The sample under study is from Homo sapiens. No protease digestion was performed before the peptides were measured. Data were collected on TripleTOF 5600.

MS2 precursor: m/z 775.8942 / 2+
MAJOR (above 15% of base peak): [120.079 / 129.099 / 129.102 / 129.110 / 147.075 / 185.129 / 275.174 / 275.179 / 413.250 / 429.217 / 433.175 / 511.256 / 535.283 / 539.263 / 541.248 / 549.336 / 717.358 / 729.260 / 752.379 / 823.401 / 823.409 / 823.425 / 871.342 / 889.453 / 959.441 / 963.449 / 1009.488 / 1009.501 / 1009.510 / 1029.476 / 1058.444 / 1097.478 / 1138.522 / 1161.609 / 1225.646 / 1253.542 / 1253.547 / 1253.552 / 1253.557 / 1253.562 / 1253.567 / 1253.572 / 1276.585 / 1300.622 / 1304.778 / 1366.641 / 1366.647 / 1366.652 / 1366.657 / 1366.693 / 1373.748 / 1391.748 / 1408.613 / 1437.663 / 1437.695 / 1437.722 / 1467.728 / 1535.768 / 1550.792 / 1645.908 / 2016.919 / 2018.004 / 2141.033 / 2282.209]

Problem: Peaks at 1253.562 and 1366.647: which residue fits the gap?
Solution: Delta = 113.085; match: leucine or isoleucine (L/I) (residue mass 113.084).

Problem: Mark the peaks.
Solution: 147.075 -> y1 +Q; 275.174 -> y2 +K; 752.379 -> y7; 823.409 -> y8 +A; 1009.488 -> y9 +W; 1138.522 -> y10 +E; 1253.562 -> y11 +D; 1366.647 -> y12 +L; 1437.695 -> y13 +A; 185.129 -> b2 +IA; 413.250 -> b4 +LD; 959.441 -> b9; 1276.585 -> b12 +FGI; 120.079 -> imm(F)

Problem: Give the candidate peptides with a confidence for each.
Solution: IALDEWAGCFGIKQ
Estimated confidence: 99%

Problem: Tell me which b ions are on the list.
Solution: b2, b4, b9 and b12.

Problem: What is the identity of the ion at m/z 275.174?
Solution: The ion observed at m/z 275.174 is y2. It represents the last 2 residues (KQ), charge 1+.

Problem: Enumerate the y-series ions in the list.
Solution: y1, y2, y7, y8, y9, y10, y11, y12 and y13.

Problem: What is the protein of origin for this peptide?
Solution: SPARC (SPARC, P09486), residues 281 to 294.